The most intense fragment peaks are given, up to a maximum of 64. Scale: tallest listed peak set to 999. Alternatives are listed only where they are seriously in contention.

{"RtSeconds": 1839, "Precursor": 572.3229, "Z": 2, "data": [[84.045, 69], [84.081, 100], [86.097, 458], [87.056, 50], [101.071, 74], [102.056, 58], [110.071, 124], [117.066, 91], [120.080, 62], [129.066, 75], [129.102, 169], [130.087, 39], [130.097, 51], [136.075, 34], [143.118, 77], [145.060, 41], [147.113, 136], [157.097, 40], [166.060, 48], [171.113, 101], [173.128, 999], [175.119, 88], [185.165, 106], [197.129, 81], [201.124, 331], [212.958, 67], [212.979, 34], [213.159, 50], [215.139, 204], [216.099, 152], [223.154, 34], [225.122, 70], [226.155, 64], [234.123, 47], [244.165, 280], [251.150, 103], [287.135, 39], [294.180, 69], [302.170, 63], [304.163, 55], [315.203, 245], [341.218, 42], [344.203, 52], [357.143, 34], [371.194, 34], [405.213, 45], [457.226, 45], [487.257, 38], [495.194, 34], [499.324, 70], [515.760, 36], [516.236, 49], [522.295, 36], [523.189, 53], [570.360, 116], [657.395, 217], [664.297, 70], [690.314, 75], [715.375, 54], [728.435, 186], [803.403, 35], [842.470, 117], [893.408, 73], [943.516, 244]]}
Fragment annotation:
y1 +K	147.113
y2 +P	244.165
y3 +A	315.203
y5 +AI	499.324
y6 +A	570.360
y7 +S	657.395
y8 +A	728.435
y9 +N	842.470
y10 +T	943.516
b2 +SI	201.124
b3 +T	302.170
b5 +NA	487.257
y1-H2O	129.102
y1-NH3	130.087
y2-H2O	226.155
a2	173.128
int(IT-H2O)	197.129
int(IT)	215.139
int(TN)	216.099
int(TNA)	287.135
Imm-K-NH3	84.081
Imm-L/I	86.097
Imm-N	87.056
Proposed peptides:
- SITNASAAIAPK: 99%
Calculated mass: 1142.6295 Da | Backbone bonds with an ion: 9 of 11 | Protein match: Phylloquinone omega-hydroxylase CYP4F2-like (LOC507615, A0AAA9S7M4) | Position in protein: 149-160 | Order taken from the database: S1-I2, A8-I9

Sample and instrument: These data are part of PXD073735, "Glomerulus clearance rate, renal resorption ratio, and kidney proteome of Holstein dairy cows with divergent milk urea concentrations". This sample is of Bos taurus origin. Conditions of this sample: strain: German Holstein; material: kidney cortex and medulla; medium: total mixed ration, 15% crude protein. The digesting enzyme was trypsin. Which instrument? Q Exactive HF.